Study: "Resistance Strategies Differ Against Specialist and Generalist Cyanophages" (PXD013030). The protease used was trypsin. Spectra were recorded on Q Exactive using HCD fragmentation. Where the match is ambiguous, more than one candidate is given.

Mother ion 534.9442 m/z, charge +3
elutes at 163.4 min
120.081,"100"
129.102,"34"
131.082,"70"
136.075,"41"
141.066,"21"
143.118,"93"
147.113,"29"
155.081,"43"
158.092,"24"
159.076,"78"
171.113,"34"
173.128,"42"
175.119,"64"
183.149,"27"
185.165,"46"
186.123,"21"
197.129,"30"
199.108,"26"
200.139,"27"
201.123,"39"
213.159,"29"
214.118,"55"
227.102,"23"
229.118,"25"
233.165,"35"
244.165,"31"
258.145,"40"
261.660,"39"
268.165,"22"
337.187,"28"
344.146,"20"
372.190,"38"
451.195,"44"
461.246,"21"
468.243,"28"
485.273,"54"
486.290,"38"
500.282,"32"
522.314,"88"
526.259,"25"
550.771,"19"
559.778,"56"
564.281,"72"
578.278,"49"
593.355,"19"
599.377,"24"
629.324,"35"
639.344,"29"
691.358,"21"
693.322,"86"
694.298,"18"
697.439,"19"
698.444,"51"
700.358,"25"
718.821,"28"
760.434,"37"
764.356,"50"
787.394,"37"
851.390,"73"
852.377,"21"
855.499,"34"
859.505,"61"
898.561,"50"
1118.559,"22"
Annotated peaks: 693.322 y5, 159.076 b2, 851.390 y7, 564.281 y4, 131.082 a2, 175.119 y1, 559.778 y10++, 485.273 b5, 764.356 y6, 451.195 y3, 258.145 b3, 372.190 b4, 787.394 y7-CH4SO, 629.324 y5-CH4SO, 500.282 y4-CH4SO, 639.344 b7, 468.243 b5-NH3, 700.358 y6-CH4SO, 158.092 y1-NH3, 1118.559 y10, 268.165 internal IPG, 141.066 b2-H2O, 550.771 y10-H2O++
Sequence: SAVNIPGLSAEIM[Oxidation]ER
Confidence: 0.99
Mods: oxidation on M13
Bonds covered: 11 of 14
Residues whose order the peaks leave open: S1-A2, P6-G7, M13-E14